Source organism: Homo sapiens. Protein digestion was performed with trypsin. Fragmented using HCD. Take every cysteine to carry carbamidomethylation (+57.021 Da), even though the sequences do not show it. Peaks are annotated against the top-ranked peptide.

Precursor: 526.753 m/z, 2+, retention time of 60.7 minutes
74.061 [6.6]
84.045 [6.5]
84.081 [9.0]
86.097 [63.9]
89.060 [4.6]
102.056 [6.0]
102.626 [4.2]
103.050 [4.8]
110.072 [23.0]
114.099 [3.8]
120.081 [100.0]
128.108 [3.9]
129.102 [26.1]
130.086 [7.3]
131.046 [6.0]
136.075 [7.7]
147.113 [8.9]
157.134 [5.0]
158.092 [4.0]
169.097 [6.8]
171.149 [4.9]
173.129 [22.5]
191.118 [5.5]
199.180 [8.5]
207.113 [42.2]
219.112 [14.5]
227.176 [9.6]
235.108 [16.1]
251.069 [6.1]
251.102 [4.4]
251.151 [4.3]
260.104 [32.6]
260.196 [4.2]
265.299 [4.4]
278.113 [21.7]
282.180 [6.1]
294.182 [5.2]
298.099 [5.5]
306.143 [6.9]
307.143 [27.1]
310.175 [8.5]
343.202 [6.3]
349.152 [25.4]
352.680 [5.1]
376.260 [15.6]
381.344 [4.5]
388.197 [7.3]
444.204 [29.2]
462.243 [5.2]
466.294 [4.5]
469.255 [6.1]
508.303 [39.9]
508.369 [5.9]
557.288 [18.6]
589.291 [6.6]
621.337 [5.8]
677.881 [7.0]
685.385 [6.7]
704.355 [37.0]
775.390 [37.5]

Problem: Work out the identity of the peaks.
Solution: imm K-17 at 84.08; imm L/I at 86.10; a1 at 103.05; imm H at 110.07; imm F at 120.08; y1-18 at 129.10; y1-17 at 130.09; b1 at 131.05; y1 at 147.11; int FA-28 at 191.12; int FA at 219.11; int LH at 251.15; b2-18 at 260.10; b2 at 278.11; int HC at 298.10; y2 at 307.14; b3 at 349.15; y5^2 at 352.68; y6^2 at 388.20; y3 at 444.20; int AFLH at 469.26; y4 at 557.29; y5 at 704.36; y6 at 775.39

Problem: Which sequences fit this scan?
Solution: (+43.01)-SFAFLHCK
Probability: 99%

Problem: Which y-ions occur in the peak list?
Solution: y1, y2, y3, y4, y5 and y6.

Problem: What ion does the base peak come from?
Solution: m/z 120.081 = imm F; the immonium ion of phenylalanine.

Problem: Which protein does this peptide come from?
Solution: Transcription elongation factor SPT5 (SUPT5H, O00267), residues 620 to 627.

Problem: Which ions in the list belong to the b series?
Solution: b1, b2 and b3.